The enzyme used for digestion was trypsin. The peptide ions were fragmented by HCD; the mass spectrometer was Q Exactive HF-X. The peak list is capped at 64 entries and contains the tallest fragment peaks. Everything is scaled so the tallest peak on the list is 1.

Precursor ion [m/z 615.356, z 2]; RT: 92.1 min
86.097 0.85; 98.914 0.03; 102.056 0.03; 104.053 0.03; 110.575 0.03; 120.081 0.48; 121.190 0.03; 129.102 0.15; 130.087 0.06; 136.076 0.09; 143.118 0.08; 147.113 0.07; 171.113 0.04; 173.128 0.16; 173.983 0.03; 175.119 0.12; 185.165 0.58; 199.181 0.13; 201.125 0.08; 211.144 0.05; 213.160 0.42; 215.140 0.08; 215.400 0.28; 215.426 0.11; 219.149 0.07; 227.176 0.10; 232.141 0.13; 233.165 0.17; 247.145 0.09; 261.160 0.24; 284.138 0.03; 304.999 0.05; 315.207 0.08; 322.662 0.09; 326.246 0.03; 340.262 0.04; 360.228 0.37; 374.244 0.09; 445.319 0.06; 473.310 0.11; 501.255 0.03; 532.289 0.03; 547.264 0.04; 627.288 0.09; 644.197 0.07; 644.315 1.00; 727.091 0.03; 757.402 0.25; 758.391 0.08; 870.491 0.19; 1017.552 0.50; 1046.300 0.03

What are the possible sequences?
IVFLLPWEGR (confidence 99%)

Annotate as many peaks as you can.
m/z 86.097: imm(L/I)
m/z 102.056: imm(E)
m/z 120.081: imm(F)
m/z 175.119: y1
m/z 185.165: a2
m/z 199.181: int(LL-CO)
m/z 211.144: int(LP)
m/z 213.160: b2
m/z 219.149: int(VF-CO)
m/z 227.176: int(LL)
m/z 232.141: y2
m/z 233.165: int(FL-CO)
m/z 247.145: int(VF)
m/z 261.160: int(FL)
m/z 284.138: int(PW)
m/z 322.662: y5++
m/z 360.228: b3
m/z 374.244: int(FLL)
m/z 445.319: a4
m/z 473.310: b4
m/z 547.264: y4
m/z 627.288: y5-NH3
m/z 644.315: y5
m/z 757.402: y6
m/z 870.491: y7
m/z 1017.552: y8

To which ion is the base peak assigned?
The ion y5 accounts for m/z 644.315: the last 5 residues (PWEGR), charge 1+.

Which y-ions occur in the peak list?
y1, y2, y4, y5, y6, y7 and y8.

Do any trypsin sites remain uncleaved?
None present.

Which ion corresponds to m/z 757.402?
Assignment for m/z 757.402: y6, i.e. the last 6 residues (LPWEGR), charge 1+.